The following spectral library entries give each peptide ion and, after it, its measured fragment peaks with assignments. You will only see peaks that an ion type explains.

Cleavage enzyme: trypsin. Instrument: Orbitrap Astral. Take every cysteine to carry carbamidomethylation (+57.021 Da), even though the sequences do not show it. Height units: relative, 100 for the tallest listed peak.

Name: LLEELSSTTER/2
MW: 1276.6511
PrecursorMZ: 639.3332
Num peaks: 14
175.119 16 y1
199.180 100 a2
227.175 60 b2
243.134 14 int LE
259.092 11 int EE
356.217 13 b3
372.176 13 int LEE
485.260 17 b4
506.257 12 y4
593.288 24 y5
680.320 68 y6
793.405 45 y7
922.447 46 y8
1051.489 82 y9
Estimated confidence: near certain, 99%

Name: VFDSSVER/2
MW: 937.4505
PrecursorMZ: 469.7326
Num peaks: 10
120.080 31 imm(F)
175.119 7 y1
219.149 55 a2
247.143 8 b2
403.228 5 y3
490.261 5 y4
577.294 23 y5
674.309 5 y6-H2O
692.320 100 y6
839.388 29 y7
Estimated confidence: near certain, 99%